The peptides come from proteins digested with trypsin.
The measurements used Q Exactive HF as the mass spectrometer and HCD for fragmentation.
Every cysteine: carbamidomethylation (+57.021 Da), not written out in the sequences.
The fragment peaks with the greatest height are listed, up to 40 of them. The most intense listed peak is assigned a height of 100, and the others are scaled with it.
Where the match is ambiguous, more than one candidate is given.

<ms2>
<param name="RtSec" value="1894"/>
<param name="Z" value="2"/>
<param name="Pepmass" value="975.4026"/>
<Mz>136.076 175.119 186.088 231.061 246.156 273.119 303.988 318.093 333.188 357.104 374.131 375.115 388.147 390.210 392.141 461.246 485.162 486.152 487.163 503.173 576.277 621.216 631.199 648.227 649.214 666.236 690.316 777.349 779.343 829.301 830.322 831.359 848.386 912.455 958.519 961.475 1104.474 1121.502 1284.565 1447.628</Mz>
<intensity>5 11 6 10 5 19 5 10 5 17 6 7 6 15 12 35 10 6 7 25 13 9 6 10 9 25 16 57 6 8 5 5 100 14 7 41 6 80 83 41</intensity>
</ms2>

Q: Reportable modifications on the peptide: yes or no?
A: No modification to report.

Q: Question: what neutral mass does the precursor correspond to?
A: 1948.791 Da, obtained as 2 × (m/z − 1.00728).

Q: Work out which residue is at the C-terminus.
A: R (arginine).

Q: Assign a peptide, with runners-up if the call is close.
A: DDSGQYYCIASNDAGSAR (99%)

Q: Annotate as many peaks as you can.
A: 848.386 is y9; 1284.565 is y12; 1121.502 is y11; 777.349 is y8; 1447.628 is y13; 961.475 is y10; 461.246 is y5; 666.236 is b6; 503.173 is b5; 273.119 is internal SGQ; 357.104 is b4-H2O; 690.316 is y7; 390.210 is y4; 576.277 is y6; 175.119 is y1; 231.061 is b2; 318.093 is b3; 648.227 is b6-H2O; 485.162 is b5-H2O; 649.214 is b6-NH3; 829.301 is b7; 375.115 is b4; 487.163 is internal YYC; 779.343 is y14-H2O++; 388.147 is internal DSGQ; 186.088 is internal GQ; 1104.474 is y11-NH3; 333.188 is y3; 831.359 is y9-NH3; 246.156 is y2; 136.076 is Y immonium

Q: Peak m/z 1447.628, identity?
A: You are looking at y13 at m/z 1447.628, which corresponds to the last 13 residues (YYCIASNDAGSAR), charge 1+.

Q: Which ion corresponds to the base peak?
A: The peak at m/z 848.386 comes from y9, that is, the last 9 residues (ASNDAGSAR), charge 1+.